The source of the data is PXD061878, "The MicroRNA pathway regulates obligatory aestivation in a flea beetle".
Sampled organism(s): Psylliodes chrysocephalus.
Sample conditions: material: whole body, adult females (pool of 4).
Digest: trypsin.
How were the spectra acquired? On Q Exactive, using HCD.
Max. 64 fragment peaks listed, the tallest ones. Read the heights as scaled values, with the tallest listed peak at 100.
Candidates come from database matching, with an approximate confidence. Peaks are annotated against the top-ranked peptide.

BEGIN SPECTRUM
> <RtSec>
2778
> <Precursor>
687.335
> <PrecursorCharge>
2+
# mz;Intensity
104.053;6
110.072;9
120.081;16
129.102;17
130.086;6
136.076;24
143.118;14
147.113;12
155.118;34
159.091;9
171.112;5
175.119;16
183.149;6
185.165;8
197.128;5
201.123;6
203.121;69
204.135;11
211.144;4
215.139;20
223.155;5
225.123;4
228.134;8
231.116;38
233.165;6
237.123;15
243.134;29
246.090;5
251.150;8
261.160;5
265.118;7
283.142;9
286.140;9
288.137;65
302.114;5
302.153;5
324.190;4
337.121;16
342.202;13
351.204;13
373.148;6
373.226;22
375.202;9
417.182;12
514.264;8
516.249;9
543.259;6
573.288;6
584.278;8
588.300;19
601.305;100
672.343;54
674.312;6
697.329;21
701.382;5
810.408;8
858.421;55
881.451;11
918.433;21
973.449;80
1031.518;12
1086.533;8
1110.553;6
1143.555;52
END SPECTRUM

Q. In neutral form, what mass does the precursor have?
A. Evaluating 2 × (m/z − 1.00728) gives 1372.655 Da.

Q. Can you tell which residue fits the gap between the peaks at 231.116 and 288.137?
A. The gap equals 57.021 and corresponds to glycine (G), which has a residue mass of 57.021.

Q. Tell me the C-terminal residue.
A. Arginine, R.

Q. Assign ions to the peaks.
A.
ion	m/z
M immonium	104.05
internal GI-CO	143.12
W immonium	159.09
internal GI	171.11
y(1)	175.12
a(2)	203.12
b(2)	231.12
internal APN	283.14
internal GID	286.14
b(3)	288.14
internal DW	302.11
internal MGI	302.15
internal DWA	373.15
internal MGID	417.18
b(5)	516.25
y(5)-NH3	584.28
y(5)	601.31
y(6)	672.34
y(7)	858.42
y(8)	973.45
y(9)	1086.53
y(10)	1143.56

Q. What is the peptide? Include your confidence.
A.
1) VMGIDWAPNTNR: near certain, 99%

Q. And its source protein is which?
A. Actin-related protein 2/3 complex subunit (PSYICH_LOCUS9464, A0A9P0D2I2), residues 58 to 69.

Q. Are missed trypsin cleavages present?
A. There are none.

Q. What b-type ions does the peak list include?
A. b2, b3 and b5.

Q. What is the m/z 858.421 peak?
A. The peak at m/z 858.421 is y(7): the last 7 residues (WAPNTNR), charge 1+.